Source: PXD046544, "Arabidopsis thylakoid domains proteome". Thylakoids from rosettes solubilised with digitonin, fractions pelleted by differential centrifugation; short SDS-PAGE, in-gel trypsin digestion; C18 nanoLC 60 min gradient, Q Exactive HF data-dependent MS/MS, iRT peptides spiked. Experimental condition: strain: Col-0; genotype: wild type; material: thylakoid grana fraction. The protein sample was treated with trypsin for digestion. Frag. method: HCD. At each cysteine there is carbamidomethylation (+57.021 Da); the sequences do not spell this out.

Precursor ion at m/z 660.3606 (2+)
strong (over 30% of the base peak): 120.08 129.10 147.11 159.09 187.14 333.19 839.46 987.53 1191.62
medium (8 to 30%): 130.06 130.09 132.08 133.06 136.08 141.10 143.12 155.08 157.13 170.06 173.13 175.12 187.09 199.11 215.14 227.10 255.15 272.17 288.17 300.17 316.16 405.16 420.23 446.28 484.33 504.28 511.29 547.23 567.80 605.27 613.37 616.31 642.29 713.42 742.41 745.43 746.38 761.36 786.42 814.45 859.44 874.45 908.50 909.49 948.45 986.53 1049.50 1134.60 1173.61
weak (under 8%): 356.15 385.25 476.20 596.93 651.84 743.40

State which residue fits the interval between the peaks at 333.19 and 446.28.
Measured gap 113.09 versus residue mass 113.08: a match to leucine or isoleucine (L/I).

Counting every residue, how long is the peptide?
10 residues in total.

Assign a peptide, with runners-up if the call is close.
KGPEYWLLWK (prob. 0.99)

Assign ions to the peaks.
147.11 is y1 | 333.19 is y2 | 446.28 is y3 | 745.43 is y5 | 908.50 is y6 | 1134.60 is y8 | 567.80 is y8^2 | 1191.62 is y9 | 761.36 is b6 | 874.45 is b7 | 987.53 is b8 | 1173.61 is b9 | 129.10 is y1-H2O | 130.09 is y1-NH3 | 316.16 is y2-NH3 | 651.84 is prec-NH3^2 | 136.08 is immonium Y | 159.09 is immonium W